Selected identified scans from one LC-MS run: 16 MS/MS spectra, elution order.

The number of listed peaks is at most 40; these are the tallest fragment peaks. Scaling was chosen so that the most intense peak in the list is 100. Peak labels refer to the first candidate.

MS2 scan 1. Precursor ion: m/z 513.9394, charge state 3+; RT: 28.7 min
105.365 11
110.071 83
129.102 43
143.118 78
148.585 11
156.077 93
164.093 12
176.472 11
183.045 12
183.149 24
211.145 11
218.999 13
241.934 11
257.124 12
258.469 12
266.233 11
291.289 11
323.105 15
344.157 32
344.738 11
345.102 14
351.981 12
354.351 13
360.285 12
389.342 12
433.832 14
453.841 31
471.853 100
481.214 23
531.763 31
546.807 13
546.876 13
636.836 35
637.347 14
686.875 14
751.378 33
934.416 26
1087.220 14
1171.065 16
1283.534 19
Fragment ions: 156.08 y1 +H | 257.12 y2 +T | 344.16 y3 +S | 481.21 y4 +H | 934.42 y9 | 531.76 y10++ +K | 636.84 y12++ +PL | 143.12 a2 | 183.15 int LP-CO | 211.15 int LP | 110.07 immonium H
Possible sequences: {"GLPPLKASHSAHSTH": "99%"}

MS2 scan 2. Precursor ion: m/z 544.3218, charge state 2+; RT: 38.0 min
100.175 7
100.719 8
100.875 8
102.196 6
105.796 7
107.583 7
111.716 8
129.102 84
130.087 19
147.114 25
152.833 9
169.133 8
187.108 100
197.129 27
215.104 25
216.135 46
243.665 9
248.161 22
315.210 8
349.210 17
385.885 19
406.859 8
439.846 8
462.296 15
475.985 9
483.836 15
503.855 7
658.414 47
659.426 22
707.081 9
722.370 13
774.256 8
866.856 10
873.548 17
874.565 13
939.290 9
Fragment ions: 147.11 y1 +K | 248.16 y2 +T | 349.21 y3 +T | 462.30 y4 +L | 658.41 y6 +PV | 873.55 y8 +SK | 215.10 b2 +DV | 129.10 y1-H2O | 130.09 y1-NH3 | 187.11 a2 | 169.13 int PV-CO | 197.13 int PV | 216.14 int SK
Possible sequences: {"DVSKPVLTTK": "99%"}

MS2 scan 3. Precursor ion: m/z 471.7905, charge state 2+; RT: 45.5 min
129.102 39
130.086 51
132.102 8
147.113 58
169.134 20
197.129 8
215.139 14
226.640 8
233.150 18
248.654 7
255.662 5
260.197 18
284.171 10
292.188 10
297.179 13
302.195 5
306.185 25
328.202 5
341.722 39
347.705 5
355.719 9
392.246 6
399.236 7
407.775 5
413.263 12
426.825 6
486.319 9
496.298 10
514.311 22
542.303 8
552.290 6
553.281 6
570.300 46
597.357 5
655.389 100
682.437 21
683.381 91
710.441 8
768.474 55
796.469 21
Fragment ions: 147.11 y1 +K | 260.20 y2 +L | 399.24 b3 +EIR | 570.30 b6 +GGG | 683.38 b7 +L | 796.47 b8 +L | 129.10 y1-H2O | 130.09 y1-NH3 | 552.29 b6-H2O | 215.14 a2 | 542.30 a6 | 655.39 a7 | 768.47 a8
Possible sequences: {"EIRGGGLLK": "99%"}

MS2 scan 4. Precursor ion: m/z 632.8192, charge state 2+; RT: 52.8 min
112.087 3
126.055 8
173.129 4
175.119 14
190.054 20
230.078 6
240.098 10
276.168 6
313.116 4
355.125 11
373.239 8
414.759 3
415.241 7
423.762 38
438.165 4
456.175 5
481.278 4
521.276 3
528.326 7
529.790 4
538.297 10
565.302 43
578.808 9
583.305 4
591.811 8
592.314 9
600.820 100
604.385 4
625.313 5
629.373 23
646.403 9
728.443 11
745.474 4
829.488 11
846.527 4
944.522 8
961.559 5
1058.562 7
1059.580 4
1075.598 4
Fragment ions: 175.12 y1 +R | 276.17 y2 +T | 646.40 y5 +TIR | 745.47 y6 +V | 373.24 y6++ | 846.53 y7 +T | 423.76 y7++ | 961.56 y8 +D | 481.28 y8++ | 1075.60 y9 +N | 538.30 y9++ | 190.05 b1 +(+42.01)-M(+15.99) | 415.24 y3-NH3 | 528.33 y4-NH3 | 629.37 y5-NH3 | 728.44 y6-NH3 | 829.49 y7-NH3 | 414.76 y7-H2O++ | 944.52 y8-NH3 | 1058.56 y9-NH3 | 529.79 y9-NH3++ | 240.10 b2-CH4SO | 355.13 b3-CH4SO | 456.18 b4-CH4SO | 600.82 precursor-CH4SO++ | 230.08 int ND | 112.09 immonium R-NH3
Possible sequences: {"(+42.01)-M(+15.99)NDTVTIRTR": "99%"}

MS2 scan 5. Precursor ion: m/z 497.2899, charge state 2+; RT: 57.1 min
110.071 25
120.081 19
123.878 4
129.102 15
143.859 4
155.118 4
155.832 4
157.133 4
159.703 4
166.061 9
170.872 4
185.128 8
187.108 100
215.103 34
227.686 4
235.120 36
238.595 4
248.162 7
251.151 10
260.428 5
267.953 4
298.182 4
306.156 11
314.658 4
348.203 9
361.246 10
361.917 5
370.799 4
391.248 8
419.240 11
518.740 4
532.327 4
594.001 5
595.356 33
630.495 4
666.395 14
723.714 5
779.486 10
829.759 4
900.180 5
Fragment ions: 248.16 y2 +TK | 361.25 y3 +L | 595.36 y5 +PH | 298.18 y5++ | 666.40 y6 +A | 779.49 y7 +L | 215.10 b2 +DV | 129.10 y1-H2O | 187.11 a2 | 157.13 int LA-CO | 185.13 int LA | 235.12 int PH | 251.15 int HL | 306.16 int APH | 348.20 int PHL | 419.24 int LAPH | 110.07 immonium H
Possible sequences: {"DVLAPHLTK": "99%"}

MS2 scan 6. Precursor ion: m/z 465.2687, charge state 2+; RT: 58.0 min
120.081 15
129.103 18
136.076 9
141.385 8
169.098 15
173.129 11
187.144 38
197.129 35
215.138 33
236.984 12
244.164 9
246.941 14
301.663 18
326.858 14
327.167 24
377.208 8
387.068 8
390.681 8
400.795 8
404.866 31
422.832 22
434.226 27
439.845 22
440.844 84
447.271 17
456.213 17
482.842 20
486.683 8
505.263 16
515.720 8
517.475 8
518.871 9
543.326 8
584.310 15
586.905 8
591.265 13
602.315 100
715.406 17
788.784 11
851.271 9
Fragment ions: 377.21 y3 +TEK | 434.23 y4 +G | 505.26 y5 +A | 602.32 y6 +P | 301.66 y6++ | 715.41 y7 +L | 215.14 b2 +IT | 129.10 y1-H2O | 584.31 y6-H2O | 197.13 b2-H2O | 187.14 a2 | 327.17 int PAGT | 456.21 int PAGTE
Possible sequences: {"ITLPAGTEK": "99%"}

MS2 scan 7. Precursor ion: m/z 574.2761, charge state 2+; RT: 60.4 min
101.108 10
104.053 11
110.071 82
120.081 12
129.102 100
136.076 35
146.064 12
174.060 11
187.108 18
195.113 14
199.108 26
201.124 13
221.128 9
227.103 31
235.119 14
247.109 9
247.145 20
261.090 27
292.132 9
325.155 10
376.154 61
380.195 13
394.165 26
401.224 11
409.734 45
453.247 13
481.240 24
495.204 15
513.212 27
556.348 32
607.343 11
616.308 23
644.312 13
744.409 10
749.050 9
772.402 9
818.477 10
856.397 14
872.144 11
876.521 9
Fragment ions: 376.15 y3 +PEM | 513.21 y4 +H | 856.40 y7 +TEI | 772.40 b6 | 261.09 y2-H2O | 495.20 y4-H2O | 101.11 a1 | 744.41 a6 | 380.20 int EIH | 481.24 int TEIH | 104.05 immonium M | 110.07 immonium H | 136.08 immonium Y
Possible sequences: {"KYTEIHPEM": "90%"}

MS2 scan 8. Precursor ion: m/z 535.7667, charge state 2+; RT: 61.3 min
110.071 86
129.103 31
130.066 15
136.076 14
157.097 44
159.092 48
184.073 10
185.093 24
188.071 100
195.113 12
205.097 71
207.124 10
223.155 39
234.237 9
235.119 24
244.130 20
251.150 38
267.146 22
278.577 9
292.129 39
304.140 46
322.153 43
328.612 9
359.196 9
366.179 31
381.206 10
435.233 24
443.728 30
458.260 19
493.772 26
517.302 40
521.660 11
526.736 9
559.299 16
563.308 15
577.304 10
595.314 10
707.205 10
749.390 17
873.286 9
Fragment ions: 205.10 y1 +W | 292.13 y2 +S | 749.39 y6 | 443.73 y7++ +H | 185.09 b2 +SP | 322.15 b3 +H | 435.23 b4 +L | 304.14 b3-H2O | 381.21 b7-H2O++ | 157.10 a2 | 207.12 int PH-CO | 223.16 int HL-CO | 235.12 int PH | 244.13 int DK | 251.15 int HL | 366.18 int HLD | 458.26 int LDKT | 110.07 immonium H | 159.09 immonium W
Possible sequences: {"SPHLDKTSW": "99%"}

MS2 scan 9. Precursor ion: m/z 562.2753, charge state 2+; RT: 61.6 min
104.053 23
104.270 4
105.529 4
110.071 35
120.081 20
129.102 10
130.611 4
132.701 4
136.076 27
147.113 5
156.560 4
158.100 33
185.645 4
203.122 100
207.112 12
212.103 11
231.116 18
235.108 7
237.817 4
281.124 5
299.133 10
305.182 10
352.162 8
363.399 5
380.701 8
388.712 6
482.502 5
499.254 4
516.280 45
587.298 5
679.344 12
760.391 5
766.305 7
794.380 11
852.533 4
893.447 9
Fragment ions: 147.11 y1 +K | 305.18 y3 +SA | 516.28 y5 +PN | 679.34 y6 +Y | 794.38 y7 +D | 893.45 y8 +V | 231.12 b2 +MV | 129.10 y1-H2O | 499.25 y5-NH3 | 203.12 a2 | 212.10 int PN | 281.12 int PNS-H2O | 299.13 int PNS | 104.05 immonium M | 136.08 immonium Y
Possible sequences: {"MVVDYPNSAK": "99%"}

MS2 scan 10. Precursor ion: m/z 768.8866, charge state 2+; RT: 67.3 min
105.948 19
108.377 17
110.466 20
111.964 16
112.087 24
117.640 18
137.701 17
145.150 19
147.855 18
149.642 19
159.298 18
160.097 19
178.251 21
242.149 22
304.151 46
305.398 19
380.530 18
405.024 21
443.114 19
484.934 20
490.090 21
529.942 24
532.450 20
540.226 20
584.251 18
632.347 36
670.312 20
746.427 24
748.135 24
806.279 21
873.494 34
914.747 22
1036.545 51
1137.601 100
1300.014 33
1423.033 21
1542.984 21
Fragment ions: 304.15 y3 +PTS | 632.35 y6 +RTA | 873.49 y8 +QI | 1036.55 y9 +Y | 1137.60 y10 +T | 112.09 immonium R-NH3
Possible sequences: {"GDVQTYQIRTAPTS": "90%"}

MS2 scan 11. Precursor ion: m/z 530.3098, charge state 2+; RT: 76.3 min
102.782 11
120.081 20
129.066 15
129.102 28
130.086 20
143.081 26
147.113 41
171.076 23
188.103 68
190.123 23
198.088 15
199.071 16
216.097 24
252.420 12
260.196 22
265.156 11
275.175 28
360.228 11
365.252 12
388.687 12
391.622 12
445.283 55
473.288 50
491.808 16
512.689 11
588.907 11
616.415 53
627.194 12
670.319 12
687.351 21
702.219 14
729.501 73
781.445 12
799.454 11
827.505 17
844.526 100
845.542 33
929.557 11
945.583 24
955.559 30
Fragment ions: 147.11 y1 +K | 260.20 y2 +L | 616.42 y5 +SRI | 729.50 y6 +L | 365.25 y6++ | 844.53 y7 +D | 945.58 y8 +T | 473.29 y8++ | 216.10 b2 +NT | 687.35 b6 | 129.10 y1-H2O | 130.09 y1-NH3 | 827.51 y7-NH3 | 198.09 b2-H2O | 199.07 b2-NH3 | 670.32 b6-NH3 | 188.10 a2
Possible sequences: {"NTDLSRILK": "99%"}

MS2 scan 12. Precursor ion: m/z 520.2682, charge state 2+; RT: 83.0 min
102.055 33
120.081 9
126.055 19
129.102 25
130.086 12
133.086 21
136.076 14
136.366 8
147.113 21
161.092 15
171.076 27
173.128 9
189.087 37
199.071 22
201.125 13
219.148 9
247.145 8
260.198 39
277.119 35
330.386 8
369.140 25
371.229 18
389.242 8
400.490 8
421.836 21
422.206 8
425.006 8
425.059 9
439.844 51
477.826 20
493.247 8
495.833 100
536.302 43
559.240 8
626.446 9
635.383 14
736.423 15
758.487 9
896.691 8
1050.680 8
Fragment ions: 147.11 y1 +K | 260.20 y2 +L | 389.24 y3 +E | 536.30 y4 +F | 635.38 y5 +V | 736.42 y6 +T | 129.10 y1-H2O | 130.09 y1-NH3 | 371.23 y3-H2O | 199.07 b2-H2O | 102.06 a1 | 189.09 a2 | 120.08 immonium F
Possible sequences: {"ESSTVFELK": "90%"}

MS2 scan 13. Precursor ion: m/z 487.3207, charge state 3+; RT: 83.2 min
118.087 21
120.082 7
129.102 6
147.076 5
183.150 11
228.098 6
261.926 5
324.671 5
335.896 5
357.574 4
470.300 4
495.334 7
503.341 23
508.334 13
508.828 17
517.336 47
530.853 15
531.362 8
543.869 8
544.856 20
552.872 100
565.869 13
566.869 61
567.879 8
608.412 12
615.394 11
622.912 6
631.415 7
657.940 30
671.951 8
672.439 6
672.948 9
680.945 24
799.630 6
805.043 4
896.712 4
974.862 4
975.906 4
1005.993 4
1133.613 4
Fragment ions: 118.09 y1 +V | 680.95 y12++ | 517.34 b9++ | 566.87 b10++ +V | 615.39 b11++ +P | 508.33 b9-H2O++ | 508.83 b9-NH3++
Possible sequences: {"VPVKRPRVTVPLV": "90%"}

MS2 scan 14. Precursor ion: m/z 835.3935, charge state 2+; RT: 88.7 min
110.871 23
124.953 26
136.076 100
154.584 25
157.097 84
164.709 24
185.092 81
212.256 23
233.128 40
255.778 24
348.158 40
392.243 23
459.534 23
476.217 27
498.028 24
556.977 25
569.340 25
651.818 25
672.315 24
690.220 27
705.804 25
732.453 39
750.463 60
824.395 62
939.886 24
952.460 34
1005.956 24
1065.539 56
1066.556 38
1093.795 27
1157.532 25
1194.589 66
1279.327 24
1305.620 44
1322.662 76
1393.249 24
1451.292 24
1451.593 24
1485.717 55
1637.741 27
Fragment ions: 824.40 y7 | 952.46 y8 +Q | 1065.54 y9 +L | 1194.59 y10 +E | 1322.66 y11 +Q | 1485.72 y12 +Y | 185.09 b2 +SP | 348.16 b3 +Y | 476.22 b4 +Q | 1305.62 y11-NH3 | 157.10 a2 | 136.08 immonium Y
Possible sequences: {"SPYQELQGQRSDVY": "90%"}

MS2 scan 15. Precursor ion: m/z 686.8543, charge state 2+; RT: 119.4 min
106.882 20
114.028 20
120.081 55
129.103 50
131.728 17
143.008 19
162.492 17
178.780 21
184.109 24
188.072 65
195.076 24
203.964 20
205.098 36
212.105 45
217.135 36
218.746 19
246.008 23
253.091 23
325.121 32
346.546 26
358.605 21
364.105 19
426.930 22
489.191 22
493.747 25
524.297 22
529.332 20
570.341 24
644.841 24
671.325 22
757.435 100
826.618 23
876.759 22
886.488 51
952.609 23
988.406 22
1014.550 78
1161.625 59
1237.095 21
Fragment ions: 205.10 y1 +W | 757.44 y6 | 886.49 y7 +E | 1014.55 y8 +Q | 1161.63 y9 +F | 212.11 b2 +NP | 195.08 b2-NH3 | 184.11 a2 | 120.08 immonium F
Possible sequences: {"NPFQEPRTVVW": "98%"}

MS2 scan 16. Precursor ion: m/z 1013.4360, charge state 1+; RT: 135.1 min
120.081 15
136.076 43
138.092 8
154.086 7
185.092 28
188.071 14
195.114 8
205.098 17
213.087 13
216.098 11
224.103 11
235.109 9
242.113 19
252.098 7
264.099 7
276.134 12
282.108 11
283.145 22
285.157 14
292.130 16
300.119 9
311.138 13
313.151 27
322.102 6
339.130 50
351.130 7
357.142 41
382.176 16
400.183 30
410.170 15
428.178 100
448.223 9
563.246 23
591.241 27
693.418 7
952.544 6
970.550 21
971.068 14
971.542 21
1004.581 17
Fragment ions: 205.10 y1 +W | 276.13 y2 +A | 213.09 b2 +DP | 300.12 b3 +S | 357.14 b4 +G | 428.18 b5 +A | 591.24 b6 +Y | 339.13 b4-H2O | 410.17 b5-H2O | 185.09 a2 | 400.18 a5 | 563.25 a6 | 216.10 int SGA | 224.10 int PSG-H2O | 235.11 int AY | 242.11 int PSG | 283.15 int YF-CO | 292.13 int GAY | 311.14 int YF | 313.15 int PSGA | 382.18 int AYF | 120.08 immonium F | 136.08 immonium Y
Possible sequences: {"DPSGAYFAW": "99%"}

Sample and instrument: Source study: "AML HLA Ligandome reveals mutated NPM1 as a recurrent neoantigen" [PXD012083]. Material from Homo sapiens was analysed. The sample: material: peripheral blood mononuclear cells; clinical group: acute myeloid leukemia; extract: HLA-bound peptides (immunoprecipitation). No protease was added before measurement. The experiment used HCD for fragmentation.